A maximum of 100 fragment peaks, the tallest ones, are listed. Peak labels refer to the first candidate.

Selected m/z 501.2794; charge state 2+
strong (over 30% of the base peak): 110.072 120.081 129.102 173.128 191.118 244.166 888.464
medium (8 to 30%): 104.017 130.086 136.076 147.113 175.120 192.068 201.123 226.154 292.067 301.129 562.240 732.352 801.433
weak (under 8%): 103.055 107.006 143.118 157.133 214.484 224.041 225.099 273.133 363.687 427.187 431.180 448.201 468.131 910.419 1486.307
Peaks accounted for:
y1-H2O	129.102
y1-NH3	130.086
y1	147.113
a2	173.128
b2	201.123
y2-H2O	226.154
y2	244.166
b4	431.180
y7	801.433
y8	888.464
Sequence: LSDDITLPK (very high, 99%)
Molecular formula: C44H76N10O16
Theoretical neutral mass: 1000.5441 Da
Mass error: +0.2 ppm
Explained intensity: 40%
Species: Bacillus subtilis
Observed mass: 1000.544 Da

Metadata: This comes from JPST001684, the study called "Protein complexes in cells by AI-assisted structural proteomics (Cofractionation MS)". Sample species: Bacillus subtilis subsp. subtilis str. 168. The sample: strain: 168. Protease for the digest: trypsin. Acquisition instrument: Q Exactive.